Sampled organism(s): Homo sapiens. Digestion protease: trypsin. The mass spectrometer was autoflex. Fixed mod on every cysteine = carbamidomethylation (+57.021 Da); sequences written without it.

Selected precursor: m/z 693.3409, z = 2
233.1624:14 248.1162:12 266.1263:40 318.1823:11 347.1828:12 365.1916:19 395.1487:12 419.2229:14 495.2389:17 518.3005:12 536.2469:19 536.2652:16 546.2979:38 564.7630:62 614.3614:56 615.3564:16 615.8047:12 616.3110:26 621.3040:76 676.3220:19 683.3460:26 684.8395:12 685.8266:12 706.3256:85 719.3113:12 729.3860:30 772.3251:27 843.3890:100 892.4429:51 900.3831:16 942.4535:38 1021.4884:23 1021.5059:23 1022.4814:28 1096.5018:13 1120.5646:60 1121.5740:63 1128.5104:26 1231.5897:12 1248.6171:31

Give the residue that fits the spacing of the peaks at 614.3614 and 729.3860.
A gap of 115.0246 fits aspartate (D), residue mass 115.0269.

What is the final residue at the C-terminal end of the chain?
Arginine [R].

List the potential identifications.
- HQVEYDQLTPR, probability 99%

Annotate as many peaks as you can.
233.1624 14 ?
248.1162 12 b2-H2O
266.1263 40 b2
318.1823 11 ?
347.1828 12 b3-H2O
365.1916 19 b3
395.1487 12 ?
419.2229 14 ?
495.2389 17 ?
518.3005 12 ?
536.2469 19 ?
536.2652 16 ?
546.2979 38 ?
564.7630 62 ?
614.3614 56 y5
615.3564 16 ?
615.8047 12 y10-H2O++
616.3110 26 ?
621.3040 76 ?
676.3220 19 ?
683.3460 26 ?
684.8395 12 ?
685.8266 12 ?
706.3256 85 ?
719.3113 12 ?
729.3860 30 y6
772.3251 27 b6
843.3890 100 ?
892.4429 51 y7
900.3831 16 b7
942.4535 38 ?
1021.4884 23 y8
1021.5059 23 ?
1022.4814 28 ?
1096.5018 13 b9-H2O
1120.5646 60 y9
1121.5740 63 y9 isotope
1128.5104 26 ?
1231.5897 12 y10-NH3
1248.6171 31 y10